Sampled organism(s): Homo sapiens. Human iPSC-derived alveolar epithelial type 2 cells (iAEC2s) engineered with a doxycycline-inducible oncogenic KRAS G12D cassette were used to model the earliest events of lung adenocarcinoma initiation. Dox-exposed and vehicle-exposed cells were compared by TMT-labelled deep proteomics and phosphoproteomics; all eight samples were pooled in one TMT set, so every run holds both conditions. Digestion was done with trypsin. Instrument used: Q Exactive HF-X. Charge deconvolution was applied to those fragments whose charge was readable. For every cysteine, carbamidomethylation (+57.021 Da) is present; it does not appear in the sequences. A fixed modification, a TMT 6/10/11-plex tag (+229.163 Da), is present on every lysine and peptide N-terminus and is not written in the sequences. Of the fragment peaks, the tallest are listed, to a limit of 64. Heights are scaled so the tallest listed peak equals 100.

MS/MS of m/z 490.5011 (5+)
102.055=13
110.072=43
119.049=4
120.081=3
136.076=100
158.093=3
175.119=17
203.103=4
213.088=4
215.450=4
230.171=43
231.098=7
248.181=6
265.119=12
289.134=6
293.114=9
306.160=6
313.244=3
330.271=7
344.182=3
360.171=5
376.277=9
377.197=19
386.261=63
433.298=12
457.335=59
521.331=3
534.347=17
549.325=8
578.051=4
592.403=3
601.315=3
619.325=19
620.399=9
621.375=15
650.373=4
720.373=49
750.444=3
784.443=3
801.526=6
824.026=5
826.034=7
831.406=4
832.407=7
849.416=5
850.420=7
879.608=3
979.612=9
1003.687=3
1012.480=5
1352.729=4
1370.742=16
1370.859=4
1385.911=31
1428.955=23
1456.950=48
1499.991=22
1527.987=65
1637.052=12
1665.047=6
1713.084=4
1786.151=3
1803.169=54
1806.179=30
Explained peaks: 376.277: y1 +K; 433.298: y2 +G; 534.347: y3 +T; 621.375: y4 +S; 784.443: y5 +Y; 801.526: b3 +KVD; 1385.911: b6 +KLN; 1456.950: b7 +A; 1527.987: b8 +A; 1665.047: b9 +H; 824.026: b9-H2O(2+); 1428.955: a7; 1499.991: a8; 1637.052: a9; 110.072: imm(H); 136.076: imm(Y); 230.171: whole tag
Sequence: KVDKLNAAHYSTGK, probability 99%
PTMs: only the fixed ones | Chemical formula: C99[13C]16H190N24[15N]4O29 | Precursor error: +0.8 ppm | Backbone bonds with an ion: 9 of 13 | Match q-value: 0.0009 | Organism: Homo sapiens